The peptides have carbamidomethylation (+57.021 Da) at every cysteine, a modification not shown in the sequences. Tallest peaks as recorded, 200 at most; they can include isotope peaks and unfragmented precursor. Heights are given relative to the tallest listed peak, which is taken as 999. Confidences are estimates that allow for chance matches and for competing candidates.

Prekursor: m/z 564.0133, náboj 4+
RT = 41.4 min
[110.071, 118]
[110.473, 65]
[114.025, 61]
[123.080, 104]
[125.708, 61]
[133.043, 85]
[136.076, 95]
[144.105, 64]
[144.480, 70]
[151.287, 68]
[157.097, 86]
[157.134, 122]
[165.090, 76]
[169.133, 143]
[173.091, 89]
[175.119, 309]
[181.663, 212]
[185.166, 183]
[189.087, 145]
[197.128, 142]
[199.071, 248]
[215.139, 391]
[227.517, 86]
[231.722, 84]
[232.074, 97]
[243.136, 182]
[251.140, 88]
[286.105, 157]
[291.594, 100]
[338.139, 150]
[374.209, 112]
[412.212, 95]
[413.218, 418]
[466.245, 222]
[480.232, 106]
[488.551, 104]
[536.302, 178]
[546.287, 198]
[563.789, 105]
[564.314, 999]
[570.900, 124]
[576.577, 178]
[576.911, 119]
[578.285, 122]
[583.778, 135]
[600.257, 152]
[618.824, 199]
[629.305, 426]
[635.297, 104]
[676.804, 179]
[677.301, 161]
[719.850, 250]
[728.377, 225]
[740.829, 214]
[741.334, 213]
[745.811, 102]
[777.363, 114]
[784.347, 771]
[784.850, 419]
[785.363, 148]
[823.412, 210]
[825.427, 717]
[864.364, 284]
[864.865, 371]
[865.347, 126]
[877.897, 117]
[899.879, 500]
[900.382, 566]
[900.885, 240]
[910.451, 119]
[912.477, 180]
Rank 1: ELVIACSQADRTDTDEHHR
Match probability: 0.99
Modifications: only the fixed ones; Molecular formula: C90H145N31O35S; Error: +0.0 ppm; Bond coverage: 9 of 18; From protein: HTH-type transcriptional regulator RipA (Rv3833, P96245); Order not fixed by the main ion series: E1-L2, V3-I4, A9-D10, R11-D15, E16-H18
Matched peaks:
y13^2 784.347
y15^2+i 900.382
y15^2 899.879
y13^2+i 784.850
a2 215.139
y14^2+i 864.865
y1 175.119
y14^2 864.364
y15^2+2i 900.885
y12^2 740.829
y12^2+i 741.334
b2 243.136
y11^2 676.804
y14^3 576.577
y11^2+i 677.301
y15^3 600.257
y9^2 583.778
y4 578.285
y14^3+i 576.911
H immonium 110.071
C(cam) immonium 133.043
Another precursor seems to contribute: DTSPVYYQR, 2+, precursor 564.77. Ions: y3 466.245, y4 629.305, y5 728.377, y6 825.427

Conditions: The sample material stems from Mycobacterium tuberculosis H37Rv. Digestion enzyme: trypsin. MS instrument: Orbitrap Eclipse.